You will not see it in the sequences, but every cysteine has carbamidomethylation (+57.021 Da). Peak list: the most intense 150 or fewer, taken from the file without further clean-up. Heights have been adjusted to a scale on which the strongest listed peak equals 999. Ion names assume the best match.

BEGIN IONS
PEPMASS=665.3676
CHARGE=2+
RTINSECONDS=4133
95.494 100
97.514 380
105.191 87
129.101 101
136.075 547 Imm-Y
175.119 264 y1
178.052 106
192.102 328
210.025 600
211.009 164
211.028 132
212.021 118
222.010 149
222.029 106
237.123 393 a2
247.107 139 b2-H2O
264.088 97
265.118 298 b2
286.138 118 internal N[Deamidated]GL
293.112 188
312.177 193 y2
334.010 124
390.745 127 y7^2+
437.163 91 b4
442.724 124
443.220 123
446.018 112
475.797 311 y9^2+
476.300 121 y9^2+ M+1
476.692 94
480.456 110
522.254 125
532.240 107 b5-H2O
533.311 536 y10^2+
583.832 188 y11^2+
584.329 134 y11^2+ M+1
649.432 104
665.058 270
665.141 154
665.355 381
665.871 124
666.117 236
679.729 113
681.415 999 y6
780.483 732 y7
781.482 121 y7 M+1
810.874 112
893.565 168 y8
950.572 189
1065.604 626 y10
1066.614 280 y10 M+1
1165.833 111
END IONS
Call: YTN[Deamidated]GLVGALKHR 99%
Modifications: deamidation on N3

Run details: Species listed for the study: Leishmania tarentolae and Trypanosoma cruzi cruzi. Digestion was done with trypsin. Data were collected on Q Exactive.